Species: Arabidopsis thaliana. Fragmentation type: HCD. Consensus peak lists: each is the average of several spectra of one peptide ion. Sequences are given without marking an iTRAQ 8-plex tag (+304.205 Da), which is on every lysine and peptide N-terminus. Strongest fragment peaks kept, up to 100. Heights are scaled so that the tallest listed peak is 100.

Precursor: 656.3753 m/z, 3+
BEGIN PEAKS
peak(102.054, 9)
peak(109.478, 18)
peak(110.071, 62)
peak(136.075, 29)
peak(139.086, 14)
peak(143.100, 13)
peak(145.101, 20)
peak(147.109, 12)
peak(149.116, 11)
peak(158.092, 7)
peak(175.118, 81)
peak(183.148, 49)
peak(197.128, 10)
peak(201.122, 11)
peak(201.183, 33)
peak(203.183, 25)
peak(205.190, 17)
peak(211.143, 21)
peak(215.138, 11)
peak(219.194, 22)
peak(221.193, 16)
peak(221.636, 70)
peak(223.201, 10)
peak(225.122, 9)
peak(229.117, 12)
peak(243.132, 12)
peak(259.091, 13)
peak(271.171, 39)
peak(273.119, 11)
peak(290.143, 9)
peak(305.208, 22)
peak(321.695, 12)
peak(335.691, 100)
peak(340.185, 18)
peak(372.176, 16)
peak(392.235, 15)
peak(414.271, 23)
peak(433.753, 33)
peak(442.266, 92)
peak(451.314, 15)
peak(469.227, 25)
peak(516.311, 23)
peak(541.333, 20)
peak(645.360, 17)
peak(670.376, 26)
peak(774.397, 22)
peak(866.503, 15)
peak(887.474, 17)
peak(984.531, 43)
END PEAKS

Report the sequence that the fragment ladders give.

The precursor, m/z 656.3753 with charge state 3+, has neutral mass 1966.104 Da.

We read the y series from the C-terminus, starting from water plus a proton (19.018):
y1 175.118: +156.100 = R
y2 290.143: +115.025 = D
y4 516.311: +226.168 = possibly L/I + L/I
y5 645.360: +129.049 = E
y6 774.397: +129.037 = E
y7 887.474: +113.077 = L/I
y8 984.531: +97.057 = P
Whole peptide (MH+) minus the last y ion: 982.58 = a gap that this step does not resolve

Start at 1.007 (a proton) and follow the b series from the N-terminus:
b1 442.266: +441.259 = H with the terminal +304.21
b2 541.333: +99.067 = V
b3 670.376: +129.043 = E

Given the precursor mass, the b ion at 670.376 and the y ion at 984.531 break bonds that are 313.21 apart: a gap that this step does not resolve

The steps fix HVE<gap 313.21>PLEE<gap 226.168>DR, where a mass stands for residues that they leave open. Any L could be I.

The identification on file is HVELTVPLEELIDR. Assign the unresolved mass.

313.21: LTV, 313.200 by calculation
226.168: LI, 226.168 by calculation
Calculated mass 1966.104 Da; observed 1966.104 Da.

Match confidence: confident, 99%
Peak annotations:
102.05 Imm-E
110.07 Imm-H
158.09 y1-17
175.12 y1
183.15 PL-28 internal
197.13 VP internal
201.12 TV internal
211.14 PL internal
215.14 LT internal
221.64 b1^2
225.12 EL-18 internal
229.12 VE internal
243.13 EL internal
259.09 EE internal
271.17 b2^2
273.12 y2-17
290.14 y2
305.21 intact tag
335.69 b3^2
340.19 PLE internal
372.18 LEE internal
392.24 b4^2
414.27 a1
433.75 b5-18^2
442.27 b1
469.23 PLEE internal
516.31 y4
541.33 b2
645.36 y5
670.38 b3
774.40 y6
866.50 b5-18
887.47 y7
984.53 y8